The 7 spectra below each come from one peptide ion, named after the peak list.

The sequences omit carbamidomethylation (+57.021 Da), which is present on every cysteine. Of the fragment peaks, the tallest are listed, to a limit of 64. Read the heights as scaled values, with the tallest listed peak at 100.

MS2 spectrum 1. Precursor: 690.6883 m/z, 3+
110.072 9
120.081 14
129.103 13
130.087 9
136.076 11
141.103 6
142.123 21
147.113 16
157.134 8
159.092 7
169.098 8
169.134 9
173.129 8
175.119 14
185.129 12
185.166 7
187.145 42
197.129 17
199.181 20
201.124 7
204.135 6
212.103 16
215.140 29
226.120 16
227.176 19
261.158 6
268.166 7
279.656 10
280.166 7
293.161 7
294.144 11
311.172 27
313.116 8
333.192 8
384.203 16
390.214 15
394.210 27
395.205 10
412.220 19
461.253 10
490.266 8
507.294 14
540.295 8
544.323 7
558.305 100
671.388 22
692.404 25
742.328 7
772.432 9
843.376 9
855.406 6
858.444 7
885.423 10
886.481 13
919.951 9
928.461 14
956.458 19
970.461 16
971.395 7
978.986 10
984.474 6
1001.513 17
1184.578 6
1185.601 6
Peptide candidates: {"ITAQNHGYALDNTLPAGWK": "99%"}
Monoisotopic mass: 2069.0330 Da
From protein: Carbamoyl-phosphate synthase [ammonia], mitochondrial (CPS1, P31327)
Marked peaks:
imm. H: 110.072
y1-H2O: 129.103
y1-NH3: 130.087
imm. Y: 136.076
int PA-CO: 141.103
y1: 147.113
int AL-CO: 157.134
imm. W: 159.092
int PA: 169.098
int AL: 185.129
a2: 187.145
b2-H2O: 197.129
b2: 215.140
int PAG: 226.120
b3-H2O: 268.166
y5²⁺: 279.656
y2: 333.192
y3: 390.214
y4: 461.253
y5: 558.305
y6: 671.388
y7: 772.432
b8: 885.423
y8: 886.481
y17-NH3²⁺: 919.951
y17²⁺: 928.461
b9: 956.458
y18-NH3²⁺: 970.461
y18²⁺: 978.986
y9-NH3: 984.474
y9: 1001.513
b11: 1184.578

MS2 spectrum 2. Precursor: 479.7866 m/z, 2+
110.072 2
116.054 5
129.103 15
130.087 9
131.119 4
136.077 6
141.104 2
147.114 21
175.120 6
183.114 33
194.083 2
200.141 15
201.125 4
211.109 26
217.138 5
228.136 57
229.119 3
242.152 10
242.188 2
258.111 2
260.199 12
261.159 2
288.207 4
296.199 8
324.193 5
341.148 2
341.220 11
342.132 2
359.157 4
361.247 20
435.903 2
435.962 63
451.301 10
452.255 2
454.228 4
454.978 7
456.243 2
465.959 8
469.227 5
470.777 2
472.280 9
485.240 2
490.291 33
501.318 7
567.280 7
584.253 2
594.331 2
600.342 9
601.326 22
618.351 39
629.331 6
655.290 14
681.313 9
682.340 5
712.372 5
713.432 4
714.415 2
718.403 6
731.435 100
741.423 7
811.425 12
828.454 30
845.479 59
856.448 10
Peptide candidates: {"LNLQETLK": "99%"}
Monoisotopic mass: 957.5495 Da
From protein: Oxidized low-density lipoprotein receptor 1 (OLR1, P78380)
Marked peaks:
y1-H2O: 129.103
y1-NH3: 130.087
y1: 147.114
a2: 200.141
b2-NH3: 211.109
b2: 228.136
int LQ: 242.152
y2-H2O: 242.188
int QE: 258.111
y2: 260.199
b3-NH3: 324.193
int QET-H2O: 341.148
b3: 341.220
int QET: 359.157
y3: 361.247
b4-NH3: 452.255
p-H2O²⁺: 470.777
y4-H2O: 472.280
int NLQE: 485.240
y4: 490.291
y5-H2O: 600.342
y5-NH3: 601.326
y5: 618.351
b6-NH3: 682.340
y6-NH3: 714.415
y6: 731.435
y7-NH3: 828.454
y7: 845.479

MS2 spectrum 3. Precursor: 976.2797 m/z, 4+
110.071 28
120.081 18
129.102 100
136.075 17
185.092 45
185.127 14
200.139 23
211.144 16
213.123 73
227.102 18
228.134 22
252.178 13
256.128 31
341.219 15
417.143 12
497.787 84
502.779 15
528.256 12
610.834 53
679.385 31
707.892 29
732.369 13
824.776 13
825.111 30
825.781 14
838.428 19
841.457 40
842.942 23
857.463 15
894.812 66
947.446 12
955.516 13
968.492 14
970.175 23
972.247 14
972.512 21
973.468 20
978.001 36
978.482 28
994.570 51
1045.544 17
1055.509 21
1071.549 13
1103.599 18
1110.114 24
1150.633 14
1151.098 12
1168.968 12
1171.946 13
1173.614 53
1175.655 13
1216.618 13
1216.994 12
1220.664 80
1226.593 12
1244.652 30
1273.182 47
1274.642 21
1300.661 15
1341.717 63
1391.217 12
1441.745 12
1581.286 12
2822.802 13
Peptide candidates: {"[+42.0106]-AAAKPNNLSLVVHGPGDLRLENYPIPEPGPNEVLLR": "90%"}
Monoisotopic mass: 3901.0850 Da
From protein: Sorbitol dehydrogenase (SORD, Q00796)
Marked peaks:
imm. H: 110.071
imm. Y: 136.075
b2: 185.092
int AK: 200.139
int PI: 211.144
int PE: 227.102
a3: 228.134
b3: 256.128
y9²⁺: 497.787
b10-H2O²⁺: 502.779
y11²⁺: 610.834
b13²⁺: 679.385
b14²⁺: 707.892
b23³⁺: 824.776
b23³⁺+i: 825.111
b25³⁺: 894.812
b27³⁺: 970.175
y9: 994.570
b11-H2O: 1103.599
y19²⁺: 1110.114
y32³⁺: 1173.614
y11: 1220.664
y22²⁺: 1244.652
y23²⁺: 1273.182
b25²⁺: 1341.717
y25²⁺: 1391.217

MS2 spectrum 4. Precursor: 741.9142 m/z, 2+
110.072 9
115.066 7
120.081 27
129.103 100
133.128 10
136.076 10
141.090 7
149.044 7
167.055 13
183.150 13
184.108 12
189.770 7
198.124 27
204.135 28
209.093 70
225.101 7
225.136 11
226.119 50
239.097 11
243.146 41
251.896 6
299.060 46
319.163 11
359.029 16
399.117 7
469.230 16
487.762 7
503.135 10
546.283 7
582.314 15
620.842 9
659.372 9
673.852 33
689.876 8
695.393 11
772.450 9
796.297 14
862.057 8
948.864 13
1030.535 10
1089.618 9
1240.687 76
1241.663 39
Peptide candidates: {"NKPIEEIIVQN[+0.9840]GK": "95%"}
Monoisotopic mass: 1481.8090 Da
From protein: Rab GDP dissociation inhibitor beta (GDI2, P50395)
Marked peaks:
y1-H2O: 129.103
y2: 204.135
b2-H2O: 225.136
b2-NH3: 226.119
b2: 243.146
y3: 319.163
int PIEE: 469.230
y5: 546.283
b5: 582.314
y11²⁺: 620.842
y6: 659.372
int PIEEII: 695.393
y7: 772.450
y9: 1030.535
y11: 1240.687

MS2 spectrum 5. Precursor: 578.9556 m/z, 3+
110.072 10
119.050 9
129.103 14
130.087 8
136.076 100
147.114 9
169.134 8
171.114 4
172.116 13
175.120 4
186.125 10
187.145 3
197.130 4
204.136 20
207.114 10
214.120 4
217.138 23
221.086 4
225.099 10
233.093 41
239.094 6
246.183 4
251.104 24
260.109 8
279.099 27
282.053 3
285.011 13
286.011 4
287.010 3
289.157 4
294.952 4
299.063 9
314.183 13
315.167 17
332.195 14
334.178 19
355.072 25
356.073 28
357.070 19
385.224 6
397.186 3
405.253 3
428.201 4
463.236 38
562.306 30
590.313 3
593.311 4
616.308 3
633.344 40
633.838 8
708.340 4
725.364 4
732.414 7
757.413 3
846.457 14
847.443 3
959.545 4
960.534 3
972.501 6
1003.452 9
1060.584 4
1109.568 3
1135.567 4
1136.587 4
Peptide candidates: {"YDTASHTLNVAVMQGK": "99%"}
Monoisotopic mass: 1733.8407 Da
From protein: Synaptotagmin-12 (SYT12, Q8IV01)
Marked peaks:
imm. H: 110.072
y1-H2O: 129.103
y1-NH3: 130.087
imm. Y: 136.076
y1: 147.114
int VA: 171.114
y2-H2O: 186.125
y2: 204.136
int NV: 214.120
int SH: 225.099
a2: 251.104
int MQ: 260.109
b2: 279.099
y3-H2O: 314.183
y3-NH3: 315.167
y3: 332.195
int TASH: 397.186
y4: 463.236
y5: 562.306
y6-NH3: 616.308
y6: 633.344
y12-H2O²⁺: 633.838
y7: 732.414
y8: 846.457
y9: 959.545
b9: 1003.452
y10: 1060.584

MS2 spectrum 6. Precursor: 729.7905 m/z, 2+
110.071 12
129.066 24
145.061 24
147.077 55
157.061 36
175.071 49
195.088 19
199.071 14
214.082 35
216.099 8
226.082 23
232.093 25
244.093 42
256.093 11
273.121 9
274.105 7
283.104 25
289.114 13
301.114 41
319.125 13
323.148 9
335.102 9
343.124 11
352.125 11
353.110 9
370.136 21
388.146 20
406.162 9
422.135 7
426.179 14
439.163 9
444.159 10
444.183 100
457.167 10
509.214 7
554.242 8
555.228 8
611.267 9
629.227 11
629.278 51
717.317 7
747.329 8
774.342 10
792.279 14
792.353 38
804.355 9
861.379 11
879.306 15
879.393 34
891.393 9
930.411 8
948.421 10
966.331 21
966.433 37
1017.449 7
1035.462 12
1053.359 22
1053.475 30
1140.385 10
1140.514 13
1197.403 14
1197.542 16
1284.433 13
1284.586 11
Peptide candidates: {"SSSGSSSSYGQHGSGS": "90%"}
Monoisotopic mass: 1457.5655 Da
From protein: Hornerin (HRNR, Q86YZ3)
Marked peaks:
imm. H: 110.071
y2-H2O: 145.061
a2: 147.077
b2-H2O: 157.061
b2: 175.071
y3-H2O: 232.093
b3-H2O: 244.093
y4-H2O: 289.114
b4-H2O: 301.114
b4: 319.125
int GQH: 323.148
b5-H2O: 388.146
b5: 406.162
y5-H2O: 426.179
y5: 444.183
y6-H2O: 554.242

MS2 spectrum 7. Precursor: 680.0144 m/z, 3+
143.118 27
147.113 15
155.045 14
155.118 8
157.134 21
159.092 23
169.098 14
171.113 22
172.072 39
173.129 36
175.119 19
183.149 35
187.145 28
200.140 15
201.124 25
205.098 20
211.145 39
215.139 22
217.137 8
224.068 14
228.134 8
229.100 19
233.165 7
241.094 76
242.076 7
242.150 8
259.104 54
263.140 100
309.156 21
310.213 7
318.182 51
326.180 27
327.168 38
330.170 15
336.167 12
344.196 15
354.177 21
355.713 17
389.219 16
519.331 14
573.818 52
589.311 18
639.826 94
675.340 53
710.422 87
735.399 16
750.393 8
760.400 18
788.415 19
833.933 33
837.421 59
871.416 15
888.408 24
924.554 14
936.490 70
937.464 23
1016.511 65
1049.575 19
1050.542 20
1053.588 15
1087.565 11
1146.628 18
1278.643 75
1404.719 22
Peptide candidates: {"GNSIFGLAPMLSDTDKKPF": "99%"}
Monoisotopic mass: 2037.0241 Da
From protein: Alkaline phosphatase, tissue-nonspecific isozyme (ALPL, P05186)
Marked peaks:
b2-NH3: 155.045
b2: 172.072
b3-H2O: 241.094
b3-NH3: 242.076
int GLA: 242.150
b3: 259.104
y2: 263.140
int IFG: 318.182
b4-H2O: 354.177
int FGLA: 389.219
y4: 519.331
y11²⁺: 639.826
y12²⁺: 675.340
y6: 735.399
b8: 760.400
y15²⁺: 833.933
y8: 937.464
y9: 1050.542
y11: 1278.643

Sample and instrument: Species sampled: Homo sapiens. The technique used to fragment the peptides was HCD.